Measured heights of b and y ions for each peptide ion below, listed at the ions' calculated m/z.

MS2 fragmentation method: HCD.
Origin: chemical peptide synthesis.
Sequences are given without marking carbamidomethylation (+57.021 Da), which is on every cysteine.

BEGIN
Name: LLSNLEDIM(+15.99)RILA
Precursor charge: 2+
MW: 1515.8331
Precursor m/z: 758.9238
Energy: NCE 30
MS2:
976.51: 100.0 "y8+"
227.18: 87.0 "b2+"
1290.67: 74.0 "y11+"
601.32: 56.0 "b10++"
847.47: 50.0 "y7+"
1089.60: 35.0 "y9+"
428.25: 29.0 "b4+"
732.44: 24.0 "y6+"
203.14: 22.0 "y2+"
541.33: 22.0 "b5+"
619.36: 20.0 "y5+"
1203.64: 20.0 "y10+"
314.21: 19.0 "b3+"
472.32: 17.0 "y4+"
1201.62: 15.0 "b10+"
1314.71: 15.0 "b11+"
657.86: 13.0 "b11++"
785.40: 7.0 "b7+"
670.38: 5.0 "b6+"
END

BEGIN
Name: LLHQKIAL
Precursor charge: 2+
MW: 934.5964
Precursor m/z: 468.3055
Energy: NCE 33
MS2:
355.22: 100.0 "y6++"
203.14: 32.7 "y2+"
709.44: 32.7 "y6+"
132.10: 30.8 "y1+"
364.23: 25.0 "b3+"
411.76: 23.1 "y7++"
620.39: 19.2 "b5+"
572.38: 17.3 "y5+"
444.32: 13.5 "y4+"
402.76: 9.6 "b7++"
492.29: 9.6 "b4+"
733.47: 9.6 "b6+"
227.18: 7.7 "b2+"
310.70: 5.8 "b5++"
367.24: 5.8 "b6++"
804.51: 5.8 "b7+"
822.52: 3.8 "y7+"
END

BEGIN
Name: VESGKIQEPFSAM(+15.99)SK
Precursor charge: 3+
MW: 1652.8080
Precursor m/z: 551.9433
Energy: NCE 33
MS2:
783.37: 100.0 "y7+"
713.36: 96.0 "y13++"
229.12: 82.0 "b2+"
539.25: 43.0 "y5+"
392.19: 39.0 "y7++"
777.88: 37.0 "y14++"
1040.47: 31.0 "y9+"
912.41: 25.0 "y8+"
686.32: 24.0 "y6+"
1153.56: 20.0 "y10+"
234.14: 17.0 "y2+"
381.18: 17.0 "y3+"
452.22: 14.0 "y4+"
669.84: 13.0 "y12++"
641.33: 11.0 "y11++"
871.45: 11.0 "b8+"
754.36: 8.0 "b14++"
147.11: 5.0 "y1+"
316.15: 4.0 "b3+"
614.35: 4.0 "b6+"
742.41: 4.0 "b7+"
501.27: 2.0 "b5+"
436.23: 1.0 "b8++"
484.76: 1.0 "b9++"
END